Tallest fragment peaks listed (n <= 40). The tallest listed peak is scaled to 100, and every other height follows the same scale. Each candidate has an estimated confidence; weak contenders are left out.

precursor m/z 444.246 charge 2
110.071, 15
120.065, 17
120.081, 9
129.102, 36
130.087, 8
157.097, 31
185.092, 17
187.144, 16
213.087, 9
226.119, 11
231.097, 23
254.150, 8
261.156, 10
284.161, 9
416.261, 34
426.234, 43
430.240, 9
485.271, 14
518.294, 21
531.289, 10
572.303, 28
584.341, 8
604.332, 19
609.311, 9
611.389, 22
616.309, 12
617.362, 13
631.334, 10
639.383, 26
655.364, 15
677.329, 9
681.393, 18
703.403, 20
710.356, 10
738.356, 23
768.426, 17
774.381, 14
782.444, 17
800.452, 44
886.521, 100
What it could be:
* SPVKAGVET | secure
Theoretical neutral mass: 886.4760 Da
Intensity explained: 33%
Backbone bonds with an ion: 5 of 8
Neutral mass: 886.477 Da
Residues whose order the peaks leave open: K4-V7
Assigned peaks:
800.45: y_8
157.10: a_2
639.38: b_7
231.10: y_2-H2O
611.39: a_7
703.40: y_7
604.33: y_6
768.43: b_8
120.07: y_1
185.09: b_2
782.44: y_8-H2O
284.16: b_3

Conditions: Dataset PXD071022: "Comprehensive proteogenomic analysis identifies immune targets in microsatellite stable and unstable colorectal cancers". The sample derives from Homo sapiens. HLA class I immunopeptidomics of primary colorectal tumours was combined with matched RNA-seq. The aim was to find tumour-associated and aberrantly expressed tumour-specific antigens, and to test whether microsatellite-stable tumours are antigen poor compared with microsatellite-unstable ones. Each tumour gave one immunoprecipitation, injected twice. Experimental condition: material: primary tumor tissue (colon); clinical group: colorectal adenocarcinoma; extract: HLA class I peptides (W6/32 immunoprecipitation). Digestion protocol: none (no protease). Data were collected on Orbitrap Ascend.